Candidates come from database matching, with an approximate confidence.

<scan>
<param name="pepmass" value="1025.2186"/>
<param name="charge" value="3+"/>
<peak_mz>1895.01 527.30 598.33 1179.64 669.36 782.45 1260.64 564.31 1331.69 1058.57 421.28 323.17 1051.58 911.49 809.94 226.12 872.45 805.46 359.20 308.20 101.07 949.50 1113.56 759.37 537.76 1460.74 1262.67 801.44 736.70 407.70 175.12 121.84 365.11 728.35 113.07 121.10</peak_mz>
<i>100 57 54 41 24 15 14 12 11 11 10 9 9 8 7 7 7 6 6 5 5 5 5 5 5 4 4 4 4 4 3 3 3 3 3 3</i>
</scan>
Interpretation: LPPLPSEAFVQPPQIQATTFELAAPAPSR
Probability: 99%
Chemical formula: C142H221N35O41
Theoretical neutral mass: 3072.6284 Da
Precursor mass error: +1.8 ppm
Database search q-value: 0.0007
From protein: RNA-binding protein, putative (Tb08.25L8.90, Q57XH6)
Protein's organism: Trypanosoma brucei
Order not fixed by the main ion series: L1-P3, P5-V10, P12-Q16, P25-A26, P27-S28
Ion assignments: {"y18": 1895.01, "y5": 527.30, "y6": 598.33, "b11": 1179.64, "y7": 669.36, "y8": 782.45, "y12": 1260.64, "y13": 1331.69, "y10": 1058.57, "b4": 421.28, "int QPP": 323.17, "b10": 1051.58, "y9": 911.49, "int QP": 226.12, "y3": 359.20, "b3": 308.20, "imm. Q": 101.07, "y1": 175.12}

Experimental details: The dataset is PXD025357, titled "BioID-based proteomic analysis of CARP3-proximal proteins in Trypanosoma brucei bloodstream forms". Sample species: Trypanosoma brucei. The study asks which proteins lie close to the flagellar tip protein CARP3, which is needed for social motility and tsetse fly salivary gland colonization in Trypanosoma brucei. The sample: material: cells; time: bloodstream form. Protein digestion was performed with trypsin. The experiment used Q Exactive as its mass spectrometer. The software merged each recognised isotope cluster into one peak at charge 1.